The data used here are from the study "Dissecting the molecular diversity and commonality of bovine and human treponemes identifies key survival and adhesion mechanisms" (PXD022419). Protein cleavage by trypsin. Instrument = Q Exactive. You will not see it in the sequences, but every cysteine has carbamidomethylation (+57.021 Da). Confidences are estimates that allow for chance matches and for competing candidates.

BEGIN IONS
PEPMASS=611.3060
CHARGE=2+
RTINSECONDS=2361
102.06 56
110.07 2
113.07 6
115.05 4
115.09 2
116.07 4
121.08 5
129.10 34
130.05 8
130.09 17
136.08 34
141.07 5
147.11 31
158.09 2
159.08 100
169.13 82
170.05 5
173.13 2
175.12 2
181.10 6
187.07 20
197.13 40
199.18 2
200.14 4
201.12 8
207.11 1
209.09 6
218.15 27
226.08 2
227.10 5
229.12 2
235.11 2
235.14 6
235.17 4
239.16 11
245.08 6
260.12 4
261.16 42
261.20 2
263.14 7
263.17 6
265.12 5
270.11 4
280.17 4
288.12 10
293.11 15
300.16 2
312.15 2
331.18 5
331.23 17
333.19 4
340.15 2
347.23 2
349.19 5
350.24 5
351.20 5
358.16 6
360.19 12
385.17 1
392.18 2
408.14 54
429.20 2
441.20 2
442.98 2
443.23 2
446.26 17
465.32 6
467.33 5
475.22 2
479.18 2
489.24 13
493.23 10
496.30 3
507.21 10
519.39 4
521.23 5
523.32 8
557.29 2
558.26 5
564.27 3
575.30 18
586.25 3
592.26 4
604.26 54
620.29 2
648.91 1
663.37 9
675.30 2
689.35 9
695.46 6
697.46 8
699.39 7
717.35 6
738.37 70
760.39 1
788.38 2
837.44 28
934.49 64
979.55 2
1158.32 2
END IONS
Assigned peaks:
147.11 y1 +K
218.15 y2 +A
331.23 y3 +I
446.26 y4 +D
575.30 y5 +E
738.37 y6 +Y
837.44 y7 +V
934.49 y8 +P
159.08 b2 +TG
288.12 b3 +E
385.17 b4 +P
129.10 y1-18
130.09 y1-17
200.14 y2-18
201.12 y2-17
557.29 y5-18
141.07 b2-18
270.11 b3-18
260.12 a3
300.16 DIA internal
340.15 EDI-18 internal
358.16 EDI internal
360.19 PVY internal
392.18 VYE internal
408.14 YED internal
429.20 EDIA internal
489.24 EPVY internal
507.21 VYED internal
521.23 YEDI internal
604.26 PVYED internal
717.35 PVYEDI internal
102.06 imm E
136.08 imm Y
Best hit: TGEPVYEDIAK, probability 99%
Precursor mass error: +4.1 ppm
Intensity explained: 61%
Cleavages seen: 9 of 10
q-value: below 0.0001
Protein match: Cytoplasmic filament protein A (cfpA, Q9RR47)
Residues: 458-468
Observed mass: 1220.597 Da
Stretches of unproven order: T1-G2